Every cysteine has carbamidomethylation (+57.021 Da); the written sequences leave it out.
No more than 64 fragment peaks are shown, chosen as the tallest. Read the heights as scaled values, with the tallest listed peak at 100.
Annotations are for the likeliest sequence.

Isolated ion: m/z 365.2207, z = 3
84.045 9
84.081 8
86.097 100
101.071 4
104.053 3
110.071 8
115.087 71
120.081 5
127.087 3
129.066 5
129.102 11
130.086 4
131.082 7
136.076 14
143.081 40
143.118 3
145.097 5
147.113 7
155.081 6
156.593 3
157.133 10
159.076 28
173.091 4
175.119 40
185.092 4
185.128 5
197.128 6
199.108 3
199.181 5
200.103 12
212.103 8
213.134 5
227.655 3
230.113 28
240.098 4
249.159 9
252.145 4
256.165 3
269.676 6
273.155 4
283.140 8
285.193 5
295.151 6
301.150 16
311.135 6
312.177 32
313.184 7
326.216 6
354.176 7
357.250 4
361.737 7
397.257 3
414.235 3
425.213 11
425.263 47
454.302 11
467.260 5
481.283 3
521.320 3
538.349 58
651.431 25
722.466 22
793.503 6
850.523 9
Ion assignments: 86.097 [immonium L/I], 101.071 [internal-GA-CO], 110.071 [immonium H], 115.087 [a2+], 129.066 [internal-GA], 131.082 [internal-TG-CO], 143.081 [b2+], 145.097 [internal-AT-CO], 155.081 [internal-AT-H2O], 156.593 [y2++], 157.133 [internal-AI-CO], 159.076 [internal-TG], 173.091 [internal-AT], 175.119 [y1+], 185.128 [internal-AI], 200.103 [internal-GAA], 212.103 [internal-ATG-H2O], 213.134 [y3++], 230.113 [internal-ATG], 256.165 [internal-AAI], 269.676 [y4++], 273.155 [a4+], 283.140 [b4-H2O+], 295.151 [y2-NH3+], 301.150 [b4+], 312.177 [y2+], 313.184 [internal-GAAI], 326.216 [y5++], 354.176 [b5-H2O+], 361.737 [y6++], 397.257 [y7++], 425.213 [b6-H2O+], 425.263 [y3+], 521.320 [y4-NH3+], 538.349 [y4+], 651.431 [y5+], 722.466 [y6+], 793.503 [y7+], 850.523 [y8+]
Best candidate: AATGAAILIHR (99%)
Calculated monoisotopic mass: 1092.6404 Da
Mass error: -0.1 ppm
Explained intensity: 82%
Cleavages seen: 9 of 10
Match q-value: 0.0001
Order not shown by the fragments: none

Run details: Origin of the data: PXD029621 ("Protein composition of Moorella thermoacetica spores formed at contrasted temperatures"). The specimen is from Moorella thermoacetica ATCC 39073. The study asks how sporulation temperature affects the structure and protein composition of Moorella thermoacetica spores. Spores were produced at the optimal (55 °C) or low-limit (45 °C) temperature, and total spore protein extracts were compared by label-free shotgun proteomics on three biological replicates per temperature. Conditions of this sample: strain: ATCC 39073; material: spores; treatment: sporulation at 55 °C; medium: meat liver agar; extract: total spore protein extract. Digested with trypsin. Spectra were recorded on Exactive Plus using HCD fragmentation.